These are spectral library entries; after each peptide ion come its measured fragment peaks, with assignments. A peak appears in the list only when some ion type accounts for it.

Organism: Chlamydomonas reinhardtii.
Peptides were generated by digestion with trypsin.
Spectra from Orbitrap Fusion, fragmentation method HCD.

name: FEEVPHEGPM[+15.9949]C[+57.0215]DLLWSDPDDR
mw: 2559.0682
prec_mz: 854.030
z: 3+
mz: [120.08,159.09,175.12,249.12,277.12,290.15,406.16,502.23,704.28,722.78,890.36,1003.45,1028.43]
intensity: [381,260,172,479,401,357,298,1000,427,190,704,377,307]
ion: ["imm(F)","imm(W)","y1","a2","b2","y2","b3","y4","y6","b12 2+","y7","y8","y17 2+"]
How sure: 99%